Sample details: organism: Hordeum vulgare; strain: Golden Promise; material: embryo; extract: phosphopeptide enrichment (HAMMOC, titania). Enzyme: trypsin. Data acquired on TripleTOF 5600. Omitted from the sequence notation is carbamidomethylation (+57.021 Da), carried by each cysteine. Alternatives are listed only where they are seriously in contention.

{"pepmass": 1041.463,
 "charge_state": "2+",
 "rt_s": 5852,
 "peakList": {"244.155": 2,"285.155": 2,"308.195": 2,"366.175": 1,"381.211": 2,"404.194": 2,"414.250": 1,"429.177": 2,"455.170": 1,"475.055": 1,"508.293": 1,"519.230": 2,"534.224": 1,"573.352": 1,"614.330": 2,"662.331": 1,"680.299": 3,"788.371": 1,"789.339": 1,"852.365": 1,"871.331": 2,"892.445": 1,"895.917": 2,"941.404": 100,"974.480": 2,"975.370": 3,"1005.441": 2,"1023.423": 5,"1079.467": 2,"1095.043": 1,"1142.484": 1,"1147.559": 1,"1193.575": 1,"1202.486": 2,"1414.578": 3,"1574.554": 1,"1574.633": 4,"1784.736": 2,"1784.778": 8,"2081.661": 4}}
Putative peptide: SIPPICTCMDQVFECPK
Est. probability: 0.90
Modified residues: only the fixed ones; Formula: C88H140N22O28S4; Theoretical neutral mass: 2080.9090 Da; Explained intensity: 64%
Assignments: 308.195 [IPP internal]; 404.194 [y3]; 680.299 [y5]; 941.404 [y15++]; 1005.441 [y8-NH3]; 1414.578 [y11]; 1574.633 [y12]; 1784.736 [y14]